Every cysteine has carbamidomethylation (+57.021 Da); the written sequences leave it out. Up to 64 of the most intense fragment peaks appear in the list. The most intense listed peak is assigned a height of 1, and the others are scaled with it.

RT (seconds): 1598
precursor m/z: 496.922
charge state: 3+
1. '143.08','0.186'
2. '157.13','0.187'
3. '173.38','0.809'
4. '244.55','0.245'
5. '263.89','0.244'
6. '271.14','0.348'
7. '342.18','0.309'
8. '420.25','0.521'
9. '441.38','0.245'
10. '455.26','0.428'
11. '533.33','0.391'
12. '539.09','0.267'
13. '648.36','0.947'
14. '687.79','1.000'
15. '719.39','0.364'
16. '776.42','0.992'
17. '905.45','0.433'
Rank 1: IAGAAAEEGADLSSVK
Confidence: good, 90%
Elemental formula: C62H105N17O25
Intensity explained: 58%
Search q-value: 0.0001
From protein: PTS-dependent dihydroxyacetone kinase, dihydroxyacetone-binding subunit DhaK (dhaK, A0A0D8FPZ4)
Protein's organism: Ferrimicrobium acidiphilum
Precursor neutral mass: 1487.744 Da
Labelled peaks: a2 at 157.13, int AGAA at 271.14, y4 at 420.25, b6 at 455.26, y5 at 533.33, y6 at 648.36, y7 at 719.39, y8 at 776.42, y9 at 905.45

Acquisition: Sample from Ferrimicrobium acidiphilum DSM 19497. Cells lysed in 1% SDS with sonication, reduced with TCEP, alkylated with iodoacetamide, chloroform-methanol precipitated, trypsin digested, SepPak cleaned, basic reverse phase fractionated into 12 fractions; nano C18 LC on Orbitrap Fusion, DDA HCD. The sample: strain: DSM 19497; material: cells. Proteolysis: trypsin. Precursors were fragmented using HCD; instrument: Orbitrap Fusion.